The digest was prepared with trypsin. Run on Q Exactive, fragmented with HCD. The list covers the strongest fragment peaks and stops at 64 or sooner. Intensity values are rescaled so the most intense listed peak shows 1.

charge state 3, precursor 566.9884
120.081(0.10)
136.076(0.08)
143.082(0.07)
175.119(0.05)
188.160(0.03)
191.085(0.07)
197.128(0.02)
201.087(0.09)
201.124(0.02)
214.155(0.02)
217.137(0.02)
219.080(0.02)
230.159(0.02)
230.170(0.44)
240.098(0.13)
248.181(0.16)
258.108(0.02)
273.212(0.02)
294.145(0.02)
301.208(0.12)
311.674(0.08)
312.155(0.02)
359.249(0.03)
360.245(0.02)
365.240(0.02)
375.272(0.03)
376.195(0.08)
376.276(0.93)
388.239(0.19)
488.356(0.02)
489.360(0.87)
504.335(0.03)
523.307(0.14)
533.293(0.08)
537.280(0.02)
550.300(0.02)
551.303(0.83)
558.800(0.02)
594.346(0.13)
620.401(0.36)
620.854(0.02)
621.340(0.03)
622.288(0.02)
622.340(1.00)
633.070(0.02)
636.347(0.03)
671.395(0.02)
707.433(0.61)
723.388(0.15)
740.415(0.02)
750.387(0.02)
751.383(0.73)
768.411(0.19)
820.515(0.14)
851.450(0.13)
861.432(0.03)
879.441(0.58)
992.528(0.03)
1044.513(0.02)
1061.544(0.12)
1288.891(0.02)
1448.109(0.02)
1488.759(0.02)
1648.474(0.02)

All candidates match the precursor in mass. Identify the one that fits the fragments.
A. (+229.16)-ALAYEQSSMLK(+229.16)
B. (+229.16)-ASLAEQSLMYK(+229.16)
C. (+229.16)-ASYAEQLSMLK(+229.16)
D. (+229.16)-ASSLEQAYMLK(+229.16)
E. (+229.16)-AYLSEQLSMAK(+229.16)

C
Ion matches (b and y): 6 for A, 3 for B, 12 for C, 5 for D and 2 for E.

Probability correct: 0.99
Interpreted peaks: y(1) 376.28 | y(2) 489.36 | y(3) 620.40 | y(4) 707.43 | y(5) 820.52 | b(1) 301.21 | b(2) 388.24 | b(3) 551.30 | b(4) 622.34 | b(5) 751.38 | b(6) 879.44 | b(7) 992.53 | y(1)-NH3 359.25 | b(3)-H2O 533.29 | b(6)-H2O 861.43 | b(8)-H2O 1061.54 | a(1) 273.21 | a(2) 360.25 | a(3) 523.31 | a(4) 594.35 | a(5) 723.39 | a(6) 851.45 | int(SM-CO) 191.09 | int(AE) 201.09 | int(LS) 201.12 | int(SM) 219.08 | int(EQ-H2O) 240.10 | int(EQ) 258.11 | imm. Y 136.08 | cleaved tag 230.17